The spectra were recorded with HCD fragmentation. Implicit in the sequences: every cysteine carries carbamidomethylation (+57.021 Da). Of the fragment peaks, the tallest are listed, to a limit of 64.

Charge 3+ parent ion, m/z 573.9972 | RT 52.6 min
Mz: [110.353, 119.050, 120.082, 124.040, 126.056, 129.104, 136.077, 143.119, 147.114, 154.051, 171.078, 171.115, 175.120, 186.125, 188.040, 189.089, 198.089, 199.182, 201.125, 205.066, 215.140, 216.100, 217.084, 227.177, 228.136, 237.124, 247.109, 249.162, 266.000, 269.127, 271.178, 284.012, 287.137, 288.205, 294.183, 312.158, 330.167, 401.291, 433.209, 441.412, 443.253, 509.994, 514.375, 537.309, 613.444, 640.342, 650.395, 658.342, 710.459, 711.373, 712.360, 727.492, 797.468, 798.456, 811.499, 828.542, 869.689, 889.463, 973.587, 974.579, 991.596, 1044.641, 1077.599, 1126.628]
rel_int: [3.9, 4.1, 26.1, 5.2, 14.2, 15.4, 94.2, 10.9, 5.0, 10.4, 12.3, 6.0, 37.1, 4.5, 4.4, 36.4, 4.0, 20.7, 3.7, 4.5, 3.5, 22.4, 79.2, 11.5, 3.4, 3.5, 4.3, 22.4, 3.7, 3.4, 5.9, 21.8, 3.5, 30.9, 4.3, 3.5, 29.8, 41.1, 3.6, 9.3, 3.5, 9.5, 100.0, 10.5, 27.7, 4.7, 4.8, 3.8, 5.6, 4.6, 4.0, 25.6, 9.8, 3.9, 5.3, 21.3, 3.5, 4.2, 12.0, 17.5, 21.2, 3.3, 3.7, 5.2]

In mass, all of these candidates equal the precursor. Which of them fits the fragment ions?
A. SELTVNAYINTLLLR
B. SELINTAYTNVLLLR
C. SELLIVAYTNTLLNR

Option B, SELINTAYTNVLLLR.

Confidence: very strong, 99%
Ions assigned:
- Imm-Y, 136.077
- y1, 175.120
- a2, 189.089
- NT-H2O internal, 198.089
- LI-CO internal, 199.182
- NT internal, 216.100
- b2, 217.084
- LI internal, 227.177
- IN internal, 228.136
- NTA-H2O internal, 269.127
- y2-NH3, 271.178
- NTA internal, 287.137
- y2, 288.205
- b3-H2O, 312.158
- b3, 330.167
- y3, 401.291
- b4, 443.253
- y4, 514.375
- y5, 613.444
- b6-H2O, 640.342
- b6, 658.342
- y6-NH3, 710.459
- b7-H2O, 711.373
- b7-NH3, 712.360
- y6, 727.492
- y7-NH3, 811.499
- y7, 828.542
- y8-H2O, 973.587
- y8-NH3, 974.579
- y8, 991.596
- y9-H2O, 1044.641